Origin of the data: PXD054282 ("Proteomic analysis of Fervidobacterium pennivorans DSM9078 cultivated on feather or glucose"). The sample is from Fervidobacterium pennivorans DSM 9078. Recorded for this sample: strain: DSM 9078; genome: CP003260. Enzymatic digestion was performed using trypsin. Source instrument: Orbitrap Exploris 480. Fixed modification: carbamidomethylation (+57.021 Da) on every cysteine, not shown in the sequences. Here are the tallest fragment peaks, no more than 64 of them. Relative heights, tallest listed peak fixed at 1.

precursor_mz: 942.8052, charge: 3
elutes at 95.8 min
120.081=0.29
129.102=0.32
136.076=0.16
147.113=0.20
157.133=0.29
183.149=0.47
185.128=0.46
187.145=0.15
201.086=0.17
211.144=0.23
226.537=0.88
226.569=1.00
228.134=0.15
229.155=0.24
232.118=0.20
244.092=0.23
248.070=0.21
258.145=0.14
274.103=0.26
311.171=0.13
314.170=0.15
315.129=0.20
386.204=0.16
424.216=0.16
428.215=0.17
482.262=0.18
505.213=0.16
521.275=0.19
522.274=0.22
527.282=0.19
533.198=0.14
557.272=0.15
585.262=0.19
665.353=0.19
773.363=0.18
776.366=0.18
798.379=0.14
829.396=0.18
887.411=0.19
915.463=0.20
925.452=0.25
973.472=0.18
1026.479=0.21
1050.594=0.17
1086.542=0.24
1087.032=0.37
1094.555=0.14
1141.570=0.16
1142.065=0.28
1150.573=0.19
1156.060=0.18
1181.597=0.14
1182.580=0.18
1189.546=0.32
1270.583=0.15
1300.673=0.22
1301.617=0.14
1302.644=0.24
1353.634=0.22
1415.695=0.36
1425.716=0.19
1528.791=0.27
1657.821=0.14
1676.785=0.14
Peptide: LAENVQGGLDTAEIDSYSAKVEEFLK (confidence 99%)
Modifications: none | Molecular formula: C124H196N30O45 | Calculated monoisotopic mass: 2825.3971 Da | Mass error: -1.2 ppm | Intensity explained: 34% | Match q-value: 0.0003 | Observed mass: 2825.394 Da
Assigned peaks: y1 (147.113); y5 (665.353); y9 (1050.594); y11 (1300.673); y12 (1415.695); y13 (1528.791); y14 (1657.821); y16++ (915.463); y20++ (1086.542); y21++ (1150.573); b2 (185.128); b3 (314.170); b4 (428.215); b5 (527.282); y1-H2O (129.102); y21-H2O++ (1141.570); y21-NH3++ (1142.065); a2 (157.133); int(GGL) (228.134); int(AEN) (315.129); immonium F (120.081); immonium Y (136.076)